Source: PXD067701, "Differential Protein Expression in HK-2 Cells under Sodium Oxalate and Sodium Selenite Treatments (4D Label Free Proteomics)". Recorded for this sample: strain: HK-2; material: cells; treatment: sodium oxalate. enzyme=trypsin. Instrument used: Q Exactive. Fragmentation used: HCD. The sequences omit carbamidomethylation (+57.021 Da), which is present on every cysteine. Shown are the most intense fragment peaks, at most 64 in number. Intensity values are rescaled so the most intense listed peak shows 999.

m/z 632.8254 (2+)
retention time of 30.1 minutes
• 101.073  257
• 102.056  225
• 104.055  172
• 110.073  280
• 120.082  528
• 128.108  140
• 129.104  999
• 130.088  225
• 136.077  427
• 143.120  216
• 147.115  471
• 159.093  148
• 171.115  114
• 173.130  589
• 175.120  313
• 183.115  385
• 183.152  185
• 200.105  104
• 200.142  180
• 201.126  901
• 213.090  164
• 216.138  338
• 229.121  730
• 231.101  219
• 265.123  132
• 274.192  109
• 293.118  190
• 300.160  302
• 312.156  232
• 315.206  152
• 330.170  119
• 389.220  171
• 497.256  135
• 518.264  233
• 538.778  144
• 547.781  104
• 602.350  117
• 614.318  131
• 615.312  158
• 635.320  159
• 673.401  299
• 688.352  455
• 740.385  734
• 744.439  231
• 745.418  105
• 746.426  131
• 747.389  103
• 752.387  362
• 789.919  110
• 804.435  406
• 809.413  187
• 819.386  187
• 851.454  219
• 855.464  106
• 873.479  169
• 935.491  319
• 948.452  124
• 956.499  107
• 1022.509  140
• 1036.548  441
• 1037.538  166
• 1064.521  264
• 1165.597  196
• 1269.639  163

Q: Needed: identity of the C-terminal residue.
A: It is lysine (K).

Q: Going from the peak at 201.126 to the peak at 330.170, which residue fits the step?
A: The residue mass of glutamate (E) is 129.043, which matches the gap of 129.044.

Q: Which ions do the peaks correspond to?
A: 101.073 (imm(Q)), 102.056 (imm(E)), 104.055 (imm(M)), 129.104 (y1-H2O), 130.088 (y1-NH3), 147.115 (y1), 173.130 (a2), 183.115 (b2-H2O), 201.126 (b2), 312.156 (b3-H2O), 330.170 (b3), 602.350 (y5), 673.401 (y6), 804.435 (y7), 935.491 (y8), 1064.521 (y9)

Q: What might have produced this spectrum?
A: VTEMMAQVEVK - confident, 99%

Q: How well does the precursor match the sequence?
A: A theoretical m/z of 632.8174 puts the error at +12.6 ppm.

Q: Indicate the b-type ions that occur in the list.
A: b2 and b3.